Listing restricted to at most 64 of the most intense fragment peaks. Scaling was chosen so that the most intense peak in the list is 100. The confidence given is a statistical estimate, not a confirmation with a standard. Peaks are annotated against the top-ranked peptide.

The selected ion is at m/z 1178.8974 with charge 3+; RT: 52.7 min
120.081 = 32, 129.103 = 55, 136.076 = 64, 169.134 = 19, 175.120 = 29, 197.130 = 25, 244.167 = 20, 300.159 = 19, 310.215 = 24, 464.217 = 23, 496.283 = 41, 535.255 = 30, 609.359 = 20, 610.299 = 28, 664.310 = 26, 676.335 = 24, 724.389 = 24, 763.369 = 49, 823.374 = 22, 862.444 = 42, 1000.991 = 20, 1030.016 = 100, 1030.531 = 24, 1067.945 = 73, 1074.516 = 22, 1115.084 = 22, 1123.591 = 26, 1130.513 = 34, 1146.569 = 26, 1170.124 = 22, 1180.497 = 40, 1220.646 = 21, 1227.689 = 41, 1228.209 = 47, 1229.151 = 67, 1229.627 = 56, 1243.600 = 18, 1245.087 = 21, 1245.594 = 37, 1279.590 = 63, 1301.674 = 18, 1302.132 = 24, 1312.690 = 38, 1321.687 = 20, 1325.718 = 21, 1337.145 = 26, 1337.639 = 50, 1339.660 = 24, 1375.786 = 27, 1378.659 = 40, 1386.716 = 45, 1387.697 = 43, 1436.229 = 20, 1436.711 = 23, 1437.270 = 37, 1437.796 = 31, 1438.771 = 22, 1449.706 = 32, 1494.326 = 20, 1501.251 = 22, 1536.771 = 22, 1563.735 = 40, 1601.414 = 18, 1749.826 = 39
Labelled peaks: 175.120 (y1 +R) | 610.299 (y5) | 1130.513 (y9) | 1243.600 (y10 +L) | 1245.087 (y21 2+) | 1337.145 (y23 2+ +AI) | 1436.229 (y25 2+ +VV) | 464.217 (b4) | 535.255 (b5 +A) | 664.310 (b6 +E) | 763.369 (b7 +V) | 862.444 (b8 +V) | 1146.569 (b21 2+) | 120.081 (imm. F) | 136.076 (imm. Y) | 1245.594 (y21 2+ iso1) | 1337.639 (y23 2+ iso1)
Ranking:
1. YGDKAEVVAINDLFDAATNFHLLEYDTNYGR (90%)
PTMs: none | Calculated mass: 3533.6739 Da | Precursor error: -1.0 ppm | Explained intensity: 26% | Cleavages seen: 10 of 30 | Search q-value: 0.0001 | Protein: Glyceraldehyde-3-phosphate dehydrogenase (gap-1, Q72EL3) | Position in protein: 26-56 | Precursor neutral mass: 3533.670 Da
Apparently also in the isolation window: EGIPVIWNAVVEEVM(ox)GDTEVR, charge 2, m/z 1179.59; its peaks: 300.159 (b3) | 496.283 (b5) | 676.335 (y6) | 823.374 (y7) | 1279.590 (y11) | 1378.659 (y12) | 1449.706 (y13) | 1563.735 (y14) | 1749.826 (y15)

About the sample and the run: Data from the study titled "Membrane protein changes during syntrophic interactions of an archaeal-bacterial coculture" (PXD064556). Species in the dataset: Nitratidesulfovibrio vulgaris str. Hildenborough and Methanococcus maripaludis S2. Cleavage enzyme: trypsin. Instrument: Orbitrap Exploris 480; fragmentation: HCD.